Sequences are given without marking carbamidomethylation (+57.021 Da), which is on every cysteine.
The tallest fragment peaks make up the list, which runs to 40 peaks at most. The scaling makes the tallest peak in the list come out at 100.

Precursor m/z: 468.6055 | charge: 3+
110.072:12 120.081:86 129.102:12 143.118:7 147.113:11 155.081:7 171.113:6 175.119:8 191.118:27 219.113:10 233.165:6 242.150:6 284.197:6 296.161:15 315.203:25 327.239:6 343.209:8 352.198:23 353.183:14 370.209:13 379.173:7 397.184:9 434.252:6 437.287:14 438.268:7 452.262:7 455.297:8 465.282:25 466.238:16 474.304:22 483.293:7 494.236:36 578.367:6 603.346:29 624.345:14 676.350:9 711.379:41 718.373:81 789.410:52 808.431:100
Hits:
1. QALGIIPSTAHPAK, 0.99
Chemical formula: C63H106N18O18
Precursor error: +1.0 ppm
Intensity explained: 49%
Measured neutral mass: 1402.795 Da
Annotation:
110.072 12 H immonium
120.081 86 ?
129.102 12 y1-H2O
143.118 7 ?
147.113 11 y1
155.081 7 ?
171.113 6 ?
175.119 8 ?
191.118 27 ?
219.113 10 ?
233.165 6 ?
242.150 6 internal-ALG
284.197 6 internal-LGI
296.161 15 b3-NH3
315.203 25 y3
327.239 6 ?
343.209 8 ?
352.198 23 b4-H2O
353.183 14 b4-NH3
370.209 13 b4
379.173 7 ?
397.184 9 internal-STAH
434.252 6 y4-H2O
437.287 14 ?
438.268 7 ?
452.262 7 y4
455.297 8 a5
465.282 25 b5-H2O
466.238 16 ?
474.304 22 ?
483.293 7 b5
494.236 36 internal-PSTAH
578.367 6 b6-H2O
603.346 29 ?
624.345 14 y6
676.350 9 ?
711.379 41 y7
718.373 81 ?
789.410 52 ?
808.431 100 y8
Likely co-fragmented peptide: FADESVIR/2 at m/z 468.74, with y1 175.119, b2 219.113, y4 474.304, y5 603.346, y6 718.373, y7 789.410

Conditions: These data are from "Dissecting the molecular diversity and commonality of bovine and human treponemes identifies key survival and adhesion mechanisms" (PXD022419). Experimental condition: organism: Treponema phagedenis; material: cell pellet. Protein digestion was performed with trypsin. Which instrument? Q Exactive.